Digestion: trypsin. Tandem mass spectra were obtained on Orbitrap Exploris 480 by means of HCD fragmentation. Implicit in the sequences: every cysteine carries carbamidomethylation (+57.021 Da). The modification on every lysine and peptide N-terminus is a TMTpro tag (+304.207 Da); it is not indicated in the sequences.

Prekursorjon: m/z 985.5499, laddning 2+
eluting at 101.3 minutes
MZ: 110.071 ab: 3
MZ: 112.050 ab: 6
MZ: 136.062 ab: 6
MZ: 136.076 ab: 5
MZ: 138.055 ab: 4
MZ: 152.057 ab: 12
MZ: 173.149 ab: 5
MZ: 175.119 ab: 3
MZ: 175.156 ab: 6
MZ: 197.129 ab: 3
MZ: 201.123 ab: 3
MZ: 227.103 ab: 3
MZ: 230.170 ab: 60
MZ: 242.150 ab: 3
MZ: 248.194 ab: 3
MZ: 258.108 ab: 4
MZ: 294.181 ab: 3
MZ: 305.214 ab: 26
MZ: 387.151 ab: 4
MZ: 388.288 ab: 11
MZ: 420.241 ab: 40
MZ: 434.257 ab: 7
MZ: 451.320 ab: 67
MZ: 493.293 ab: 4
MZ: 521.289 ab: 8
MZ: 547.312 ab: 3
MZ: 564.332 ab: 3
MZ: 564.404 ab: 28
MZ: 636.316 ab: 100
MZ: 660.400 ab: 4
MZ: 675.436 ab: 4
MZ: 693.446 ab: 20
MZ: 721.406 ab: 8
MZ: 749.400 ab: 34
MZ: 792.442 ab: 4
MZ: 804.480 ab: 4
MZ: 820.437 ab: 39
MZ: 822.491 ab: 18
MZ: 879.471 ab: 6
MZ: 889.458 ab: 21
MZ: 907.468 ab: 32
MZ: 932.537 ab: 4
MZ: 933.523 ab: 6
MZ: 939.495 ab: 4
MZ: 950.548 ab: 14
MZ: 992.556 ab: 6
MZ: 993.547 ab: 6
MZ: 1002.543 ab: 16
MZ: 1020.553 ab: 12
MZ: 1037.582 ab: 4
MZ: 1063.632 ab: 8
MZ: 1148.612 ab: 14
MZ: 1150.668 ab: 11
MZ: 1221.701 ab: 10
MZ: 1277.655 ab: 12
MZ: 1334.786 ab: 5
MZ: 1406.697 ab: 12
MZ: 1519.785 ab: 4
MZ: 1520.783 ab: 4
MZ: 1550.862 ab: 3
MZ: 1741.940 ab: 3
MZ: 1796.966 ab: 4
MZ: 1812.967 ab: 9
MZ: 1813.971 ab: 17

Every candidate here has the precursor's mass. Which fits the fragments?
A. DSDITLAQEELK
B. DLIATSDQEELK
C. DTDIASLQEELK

The answer is C.

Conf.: confident
Ion assignments: SL internal at 201.123, LQ internal at 242.150, QE internal at 258.108, cleaved tag at 305.214, QEE internal at 387.151, b1 at 420.241, y1 at 451.320, a2 at 493.293, b2 at 521.289, y2 at 564.404, b3 at 636.316, y3-H2O at 675.436, y3 at 693.446, a4 at 721.406, b4 at 749.400, a5 at 792.442, y4-H2O at 804.480, b5 at 820.437, y4 at 822.491, a6 at 879.471, b6-H2O at 889.458, b6 at 907.468, y5-H2O at 932.537, y5-NH3 at 933.523, y5 at 950.548, a7 at 992.556, b7-H2O at 1002.543, b7 at 1020.553, y6 at 1063.632, b8 at 1148.612, y7 at 1150.668, y8 at 1221.701, b9 at 1277.655, y9 at 1334.786, b10 at 1406.697, b11 at 1519.785, b11 isotope at 1520.783, y11 at 1550.862